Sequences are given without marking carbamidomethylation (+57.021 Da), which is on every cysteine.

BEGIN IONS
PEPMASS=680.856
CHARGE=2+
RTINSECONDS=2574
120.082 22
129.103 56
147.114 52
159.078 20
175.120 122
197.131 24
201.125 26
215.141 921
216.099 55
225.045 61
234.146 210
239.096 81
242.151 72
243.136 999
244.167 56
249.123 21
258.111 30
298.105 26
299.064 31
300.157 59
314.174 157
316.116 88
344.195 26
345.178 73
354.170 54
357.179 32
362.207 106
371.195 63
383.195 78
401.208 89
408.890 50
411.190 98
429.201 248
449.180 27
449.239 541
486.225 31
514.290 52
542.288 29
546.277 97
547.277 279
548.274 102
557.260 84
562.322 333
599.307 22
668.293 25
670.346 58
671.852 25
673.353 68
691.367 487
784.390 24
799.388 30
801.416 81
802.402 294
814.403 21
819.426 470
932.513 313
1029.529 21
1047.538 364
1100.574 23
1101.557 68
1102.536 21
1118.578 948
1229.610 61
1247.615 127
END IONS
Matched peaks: 243.136 -> b2 | 1118.578 -> y10 | 215.141 -> a2 | 449.239 -> y4 | 691.367 -> y6 | 819.426 -> y7 | 1047.538 -> y9 | 562.322 -> y5 | 932.513 -> y8 | 802.402 -> y7-NH3 | 429.201 -> b4 | 234.146 -> y2 | 314.174 -> b3 | 1247.615 -> y11 | 362.207 -> y3 | 411.190 -> b4-H2O | 401.208 -> y7-H2O 2+ | 316.116 -> EAD internal | 801.416 -> y7-H2O | 345.178 -> y3-NH3 | 242.151 -> LQ internal | 673.353 -> y6-H2O | 1101.557 -> y10-NH3 | 371.195 -> LQE internal | 1229.610 -> y11-H2O | 300.157 -> ADL internal | 670.346 -> b6 | 129.103 -> y1-H2O | 216.099 -> SQ internal | 514.290 -> a5 | 147.114 -> y1 | 357.179 -> DLQ internal | 486.225 -> DLQE internal | 799.388 -> b7 | 258.111 -> QE internal | 542.288 -> b5 | 298.105 -> EAD-H2O internal | 201.125 -> LS internal | 344.195 -> y3-H2O | 671.852 -> p-H2O 2+ | 1100.574 -> y10-H2O | 1029.529 -> y9-H2O
Proposed peptide: LEADLQELSQSK
Certainty: confident, 99%
Modifications: none | Molecular formula: C57H97N15O23 | Calculated mass: 1359.6882 Da | Backbone bonds with an ion: 11 of 11 | Residues whose order the peaks leave open: none

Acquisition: Origin (species): Homo sapiens. Spectra were acquired by HCD fragmentation.